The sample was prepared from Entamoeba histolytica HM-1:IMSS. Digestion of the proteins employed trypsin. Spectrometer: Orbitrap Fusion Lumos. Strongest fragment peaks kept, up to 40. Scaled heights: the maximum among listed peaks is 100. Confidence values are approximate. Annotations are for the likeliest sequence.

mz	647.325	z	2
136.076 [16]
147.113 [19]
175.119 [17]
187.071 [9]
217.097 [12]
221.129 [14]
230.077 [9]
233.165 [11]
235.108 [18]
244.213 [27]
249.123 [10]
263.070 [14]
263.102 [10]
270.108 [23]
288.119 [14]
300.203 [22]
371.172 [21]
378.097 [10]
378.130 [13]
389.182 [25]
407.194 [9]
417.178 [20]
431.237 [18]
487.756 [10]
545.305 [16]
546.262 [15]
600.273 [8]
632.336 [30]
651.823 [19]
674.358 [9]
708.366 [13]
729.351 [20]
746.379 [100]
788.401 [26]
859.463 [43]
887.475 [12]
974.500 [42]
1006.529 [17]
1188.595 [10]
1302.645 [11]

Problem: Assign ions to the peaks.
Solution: 147.113 y1 +K; 545.305 y5; 632.336 y6 +S; 746.379 y7 +N; 859.463 y8 +I; 1006.529 y9 +F; 187.071 b2 +EG; 288.119 b3 +T; 729.351 y7-NH3; 270.108 b3-H2O; 417.178 b4-H2O; 221.129 internal TF-CO; 249.123 internal TF

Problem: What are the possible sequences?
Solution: EGTFINSGNNIK - very high, 99%
Apparently also in the isolation window: FDDM(ox)INDVSVNKDQQR, charge 3, m/z 647.30; its peaks: 175.119 y1; 263.102 b2; 378.130 b3; 431.237 y3; 546.262 y4; 674.358 y5; 788.401 y6; 887.475 y7; 974.500 y8; 1188.595 y10; 1302.645 y11